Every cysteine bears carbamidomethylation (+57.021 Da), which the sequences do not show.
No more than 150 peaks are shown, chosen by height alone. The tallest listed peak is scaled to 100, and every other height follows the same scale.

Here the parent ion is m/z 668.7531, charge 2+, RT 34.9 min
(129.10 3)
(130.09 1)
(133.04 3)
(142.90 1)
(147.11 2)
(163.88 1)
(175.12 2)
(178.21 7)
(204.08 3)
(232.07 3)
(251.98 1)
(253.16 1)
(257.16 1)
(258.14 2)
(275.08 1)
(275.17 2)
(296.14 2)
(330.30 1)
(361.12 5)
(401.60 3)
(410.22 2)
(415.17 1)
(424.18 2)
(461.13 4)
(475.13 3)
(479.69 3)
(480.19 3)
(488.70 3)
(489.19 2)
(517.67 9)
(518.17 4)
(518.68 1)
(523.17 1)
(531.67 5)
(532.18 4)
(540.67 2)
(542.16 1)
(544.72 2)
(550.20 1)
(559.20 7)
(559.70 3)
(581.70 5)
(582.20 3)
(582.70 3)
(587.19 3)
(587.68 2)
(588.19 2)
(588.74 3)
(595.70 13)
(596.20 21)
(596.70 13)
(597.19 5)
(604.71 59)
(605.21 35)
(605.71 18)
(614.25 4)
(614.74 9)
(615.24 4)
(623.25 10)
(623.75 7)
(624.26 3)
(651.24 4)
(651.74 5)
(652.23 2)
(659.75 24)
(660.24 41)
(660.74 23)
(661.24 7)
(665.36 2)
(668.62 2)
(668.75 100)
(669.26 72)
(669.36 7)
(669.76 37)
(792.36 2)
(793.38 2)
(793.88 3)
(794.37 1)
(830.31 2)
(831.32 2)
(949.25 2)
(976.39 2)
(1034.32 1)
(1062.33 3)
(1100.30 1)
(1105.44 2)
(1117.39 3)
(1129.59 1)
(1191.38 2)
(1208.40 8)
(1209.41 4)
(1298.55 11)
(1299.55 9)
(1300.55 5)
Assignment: CAEENCFIQK plus a calcium ion in place of two protons (+37.947 Da), site not determined (confidence 0.70); or something unlisted (confidence 0.30)
Peak assignments: 147.11 y1, 275.17 y2, 976.39 y7, 488.70 y7²⁺, 1105.44 y8, 588.74 y9²⁺, 232.07 b2, 361.12 b3, 949.25 b7, 1062.33 b8, 129.10 y1-H2O, 130.09 y1-NH3, 257.16 y2-H2O, 258.14 y2-NH3, 792.36 y6-NH3, 479.69 y7-H2O²⁺, 544.72 y8-NH3²⁺, 133.04 a1, 204.08 a2, 659.75 precursor-H2O²⁺, 660.24 precursor-NH3²⁺, 668.75 precursor²⁺, 480.19 y7-H2O²⁺+i, 489.19 y7²⁺+i, 660.74 precursor-NH3²⁺+i, 661.24 precursor-NH3²⁺+2i, 669.26 precursor²⁺+i, 669.76 precursor²⁺+2i

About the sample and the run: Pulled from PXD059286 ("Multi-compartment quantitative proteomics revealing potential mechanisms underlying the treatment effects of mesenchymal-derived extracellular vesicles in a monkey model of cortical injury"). Taxon: Macaca mulatta. The sample: material: depleted plasma; health: cortical injury of primary motor cortex; time: 14 days after injury (before second infusion). Digestion of the proteins employed trypsin. Instrument = Orbitrap Fusion Lumos; fragmentation = HCD.